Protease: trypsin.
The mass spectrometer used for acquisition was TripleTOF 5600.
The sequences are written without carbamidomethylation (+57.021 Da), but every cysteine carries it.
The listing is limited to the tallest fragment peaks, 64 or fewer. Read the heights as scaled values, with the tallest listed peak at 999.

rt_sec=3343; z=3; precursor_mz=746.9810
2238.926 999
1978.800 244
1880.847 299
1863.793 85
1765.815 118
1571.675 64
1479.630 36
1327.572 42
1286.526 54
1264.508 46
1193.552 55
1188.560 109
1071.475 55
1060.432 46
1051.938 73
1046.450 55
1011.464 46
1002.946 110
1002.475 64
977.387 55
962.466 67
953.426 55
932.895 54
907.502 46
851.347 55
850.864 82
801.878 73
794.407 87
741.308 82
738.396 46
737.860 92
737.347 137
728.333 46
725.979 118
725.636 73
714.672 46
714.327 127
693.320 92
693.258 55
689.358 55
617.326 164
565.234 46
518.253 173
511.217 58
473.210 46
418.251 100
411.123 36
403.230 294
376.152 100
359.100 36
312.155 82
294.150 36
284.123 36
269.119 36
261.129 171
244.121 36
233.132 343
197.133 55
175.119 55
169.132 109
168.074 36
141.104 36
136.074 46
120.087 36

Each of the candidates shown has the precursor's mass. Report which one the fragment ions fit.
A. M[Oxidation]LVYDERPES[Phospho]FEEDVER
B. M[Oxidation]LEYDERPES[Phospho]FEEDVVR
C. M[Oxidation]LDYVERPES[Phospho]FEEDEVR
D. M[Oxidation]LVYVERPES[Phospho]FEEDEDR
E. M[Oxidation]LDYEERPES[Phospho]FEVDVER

E

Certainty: 99%
Matched peaks: 175.119 [y1], 403.230 [y3], 518.253 [y4], 617.326 [y5], 1060.432 [y8], 1286.526 [y10], 1571.675 [y12], 850.864 [y13++], 1863.793 [y14], 1978.800 [y15], 1046.450 [y16++], 261.129 [b2], 376.152 [b3], 962.466 [y8-H3PO4], 1188.560 [y10-H3PO4], 737.347 [y12-H3PO4++], 801.878 [y13-H3PO4++], 1765.815 [y14-H3PO4], 1880.847 [y15-H3PO4], 312.155 [b3-CH4SO], 233.132 [a2], 714.327 [parent-H3PO4+++], 741.308 [parent-NH3+++], 2238.926 [parent], 136.074 [Y immonium]